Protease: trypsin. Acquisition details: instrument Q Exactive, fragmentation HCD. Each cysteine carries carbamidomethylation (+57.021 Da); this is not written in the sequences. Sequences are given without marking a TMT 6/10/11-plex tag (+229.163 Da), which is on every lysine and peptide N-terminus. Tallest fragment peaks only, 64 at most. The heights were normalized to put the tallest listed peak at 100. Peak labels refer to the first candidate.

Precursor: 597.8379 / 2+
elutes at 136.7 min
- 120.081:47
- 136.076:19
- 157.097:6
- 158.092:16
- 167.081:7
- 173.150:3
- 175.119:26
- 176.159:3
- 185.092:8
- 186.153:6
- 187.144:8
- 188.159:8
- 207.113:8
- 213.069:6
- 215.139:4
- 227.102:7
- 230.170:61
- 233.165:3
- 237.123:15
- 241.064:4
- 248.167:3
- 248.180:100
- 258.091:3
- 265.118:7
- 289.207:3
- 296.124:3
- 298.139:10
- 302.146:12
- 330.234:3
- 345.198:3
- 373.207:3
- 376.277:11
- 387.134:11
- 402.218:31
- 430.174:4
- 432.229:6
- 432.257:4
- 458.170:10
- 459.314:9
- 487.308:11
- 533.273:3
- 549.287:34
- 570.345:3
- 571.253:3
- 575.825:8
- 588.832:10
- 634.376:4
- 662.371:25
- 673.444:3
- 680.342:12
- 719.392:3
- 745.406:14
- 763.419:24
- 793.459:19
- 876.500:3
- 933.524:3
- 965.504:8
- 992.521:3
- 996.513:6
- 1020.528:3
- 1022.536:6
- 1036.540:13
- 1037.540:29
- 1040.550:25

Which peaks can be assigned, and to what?
175.12: y1, 432.26: y4, 793.46: y7, 402.22: b2, 549.29: b3, 662.37: b4, 763.42: b5, 876.50: b6, 933.52: b7, 158.09: y1-NH3, 302.15: y3-NH3, 745.41: b5-H2O, 634.38: a4, 588.83: precursor-H2O 2+, 120.08: imm F, 230.17: cleaved tag

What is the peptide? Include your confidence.
GDFITIGSR [very high]